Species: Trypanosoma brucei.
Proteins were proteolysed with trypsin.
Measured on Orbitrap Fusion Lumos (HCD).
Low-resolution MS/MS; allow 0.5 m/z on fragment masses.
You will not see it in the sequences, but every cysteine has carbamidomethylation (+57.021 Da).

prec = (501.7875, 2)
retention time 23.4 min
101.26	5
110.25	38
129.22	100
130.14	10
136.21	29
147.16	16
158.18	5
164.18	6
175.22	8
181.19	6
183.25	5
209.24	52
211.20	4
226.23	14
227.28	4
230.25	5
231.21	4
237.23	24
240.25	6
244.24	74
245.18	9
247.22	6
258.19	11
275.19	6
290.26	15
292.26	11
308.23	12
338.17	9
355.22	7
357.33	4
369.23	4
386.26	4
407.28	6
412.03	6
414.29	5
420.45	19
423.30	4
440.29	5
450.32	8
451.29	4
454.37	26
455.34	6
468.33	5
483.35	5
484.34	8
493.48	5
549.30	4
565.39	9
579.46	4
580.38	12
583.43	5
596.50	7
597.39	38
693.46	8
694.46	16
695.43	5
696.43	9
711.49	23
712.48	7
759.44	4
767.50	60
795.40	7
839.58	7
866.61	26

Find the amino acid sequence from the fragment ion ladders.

A precursor at m/z 501.7875 with charge 2+ means a neutral mass of 1001.560 Da.

y-ion series, C-terminus onward, starting at 19.018 (water plus a proton):
y1 147.16: +128.14 = K/Q
y2 244.24: +97.08 = P
y3 357.33: +113.09 = L/I
y4 454.37: +97.04 = P
y5 583.43: +129.06 = E
y6 711.49: +128.06 = K/Q
Step from the last y ion to MH+: 291.08 = a gap that may be C(+57.02) + M, or K/Q + Y (this step gives no order)

Stepping through the b ions from the N-terminus, beginning from a proton (1.007):
b2 292.26: +291.25 = a gap that may be C(+57.02) + M, or K/Q + Y (this step gives no order)
b4 549.30: +257.04 = a gap that may be A + W, or C(+57.02) + P, or E + K/Q, or R + T (this step gives no order)
b6 759.44: +210.14 = a gap that may be L/I + P (this step gives no order)
Between the last b ion and the whole peptide (MH+ - H2O): 225.12 = a gap that may be K/Q + P (this step gives no order)

From these steps alone: (291.25 Da)(K/Q)EPLP(K/Q). L stands for leucine or isoleucine, which have the same mass.

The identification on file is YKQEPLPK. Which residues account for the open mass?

Gap 291.25 -> YK (291.158)
The whole peptide comes to 1001.555 Da, against 1001.560 measured.

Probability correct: 99%
Peak assignments: 129.22 -> y1-H2O | 147.16 -> y1 | 226.23 -> y2-H2O | 244.24 -> y2 | 275.19 -> b2-NH3 | 292.26 -> b2 | 357.33 -> y3 | 420.45 -> y7^2 or b3 | 454.37 -> y4 | 455.34 -> y4+i | 549.30 -> b4 | 565.39 -> y5-H2O | 583.43 -> y5 | 693.46 -> y6-H2O | 694.46 -> y6-NH3 | 695.43 -> y6-NH3+i | 711.49 -> y6 | 712.48 -> y6+i | 759.44 -> b6